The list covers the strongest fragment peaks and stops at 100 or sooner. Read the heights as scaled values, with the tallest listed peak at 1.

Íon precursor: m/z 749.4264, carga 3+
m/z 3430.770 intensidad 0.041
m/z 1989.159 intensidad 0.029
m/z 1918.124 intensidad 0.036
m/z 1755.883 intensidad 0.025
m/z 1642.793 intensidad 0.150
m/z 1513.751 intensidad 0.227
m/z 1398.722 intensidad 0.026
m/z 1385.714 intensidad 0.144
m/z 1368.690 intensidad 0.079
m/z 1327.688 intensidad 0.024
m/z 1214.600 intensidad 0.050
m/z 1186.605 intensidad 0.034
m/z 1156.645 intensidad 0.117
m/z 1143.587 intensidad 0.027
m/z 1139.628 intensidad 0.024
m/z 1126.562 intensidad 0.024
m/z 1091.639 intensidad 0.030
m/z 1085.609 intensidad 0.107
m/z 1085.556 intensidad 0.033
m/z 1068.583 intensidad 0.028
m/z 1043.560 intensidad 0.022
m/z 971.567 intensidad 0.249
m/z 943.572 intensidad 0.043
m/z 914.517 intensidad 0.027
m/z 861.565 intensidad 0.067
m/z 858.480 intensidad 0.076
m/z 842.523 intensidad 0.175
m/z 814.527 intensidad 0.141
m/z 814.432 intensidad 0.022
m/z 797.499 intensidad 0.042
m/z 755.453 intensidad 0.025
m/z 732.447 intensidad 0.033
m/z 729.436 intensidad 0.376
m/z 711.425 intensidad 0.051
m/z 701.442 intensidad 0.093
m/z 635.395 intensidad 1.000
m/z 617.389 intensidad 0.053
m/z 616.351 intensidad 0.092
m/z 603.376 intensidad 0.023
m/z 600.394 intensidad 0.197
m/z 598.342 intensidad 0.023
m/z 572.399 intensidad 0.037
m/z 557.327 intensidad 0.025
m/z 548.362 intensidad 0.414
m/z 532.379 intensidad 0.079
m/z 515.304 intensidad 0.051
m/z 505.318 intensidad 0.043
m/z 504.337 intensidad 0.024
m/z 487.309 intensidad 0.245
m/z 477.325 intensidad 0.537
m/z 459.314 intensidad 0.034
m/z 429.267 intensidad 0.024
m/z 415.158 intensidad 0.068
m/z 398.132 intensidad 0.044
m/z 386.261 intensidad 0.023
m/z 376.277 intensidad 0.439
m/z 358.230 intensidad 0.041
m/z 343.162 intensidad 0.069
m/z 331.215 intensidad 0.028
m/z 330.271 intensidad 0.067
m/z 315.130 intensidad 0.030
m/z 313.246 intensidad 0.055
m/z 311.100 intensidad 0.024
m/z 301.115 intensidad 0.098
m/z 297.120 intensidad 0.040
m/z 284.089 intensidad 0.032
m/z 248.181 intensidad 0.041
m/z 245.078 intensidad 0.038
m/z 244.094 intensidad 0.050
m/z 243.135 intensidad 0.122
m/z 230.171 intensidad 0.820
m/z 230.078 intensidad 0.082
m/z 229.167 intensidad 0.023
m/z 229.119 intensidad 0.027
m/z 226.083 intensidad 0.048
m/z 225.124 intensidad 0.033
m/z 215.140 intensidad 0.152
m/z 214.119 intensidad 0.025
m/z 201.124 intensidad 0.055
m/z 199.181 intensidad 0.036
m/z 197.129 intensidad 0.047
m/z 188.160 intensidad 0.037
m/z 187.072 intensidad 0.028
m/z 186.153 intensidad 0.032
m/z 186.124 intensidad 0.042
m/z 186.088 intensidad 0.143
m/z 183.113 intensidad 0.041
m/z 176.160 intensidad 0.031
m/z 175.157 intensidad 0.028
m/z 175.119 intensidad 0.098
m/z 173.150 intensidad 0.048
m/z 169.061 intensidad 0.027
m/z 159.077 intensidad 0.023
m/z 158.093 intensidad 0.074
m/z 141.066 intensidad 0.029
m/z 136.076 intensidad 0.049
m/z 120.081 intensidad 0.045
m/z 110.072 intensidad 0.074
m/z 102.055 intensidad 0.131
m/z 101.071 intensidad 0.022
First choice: LEK[TMT6plex]ELENANDLLSATK[TMT6plex] 99%
Modifications: a TMT 6/10/11-plex tag on K3 and a TMT 6/10/11-plex tag on K16
Molecular formula: C92[13C]8H170N22[15N]2O33
Monoisotopic mass: 2245.2571 Da
Source protein: Nucleoprotein TPR (TPR, P12270)
Location: 349-364
Stretches of unproven order: L1-E2, N9-D10
Annotation: {"102.055": "E immonium", "141.066": "int. SA-H2O", "158.093": "int. NA-CO", "159.077": "int. SA", "183.113": "int. LS-H2O", "186.088": "int. NA", "201.124": "int. LS", "215.140": "a2", "225.124": "b2-H2O", "226.083": "int. EN-H2O", "229.119": "int. DL", "230.078": "int. ND", "230.171": "cleaved tag", "243.135": "b2", "244.094": "int. EN", "297.120": "int. ENA-H2O", "301.115": "int. AND", "315.130": "int. ENA", "343.162": "int. NDL", "376.277": "y1", "415.158": "int. NAND", "459.314": "y2-H2O", "477.325": "y2", "487.309": "int. EK[TMT6plex]", "548.362": "y3", "572.399": "a3", "598.342": "int. EK[TMT6plex]E-H2O", "600.394": "b3", "616.351": "int. EK[TMT6plex]E", "617.389": "y4-H2O", "635.395": "y4", "701.442": "a4", "711.425": "b4-H2O", "729.436": "b4", "814.527": "a5", "842.523": "b5", "861.565": "y6", "943.572": "a6", "971.567": "b6", "1068.583": "b7-NH3", "1085.609": "b7", "1139.628": "b8-NH3", "1156.645": "b8", "1368.690": "b10-NH3", "1385.714": "b10"}

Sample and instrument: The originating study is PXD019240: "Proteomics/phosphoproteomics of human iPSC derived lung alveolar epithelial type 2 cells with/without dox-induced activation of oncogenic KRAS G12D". The specimen is from Homo sapiens. Experimental condition: strain: iPSC line with NKX2-1 GFP and SFTPC tdTomato reporters; material: iPSC-derived alveolar epithelial type 2 cells; genotype: doxycycline-inducible KRAS G12D in AAVS1; extract: whole proteome; tmt mix: doxycycline vs vehicle. Enzyme: trypsin. Instrument = Q Exactive HF-X. Peaks come from MaxQuant's processed lists, in which most multiply charged fragments are given as 1+.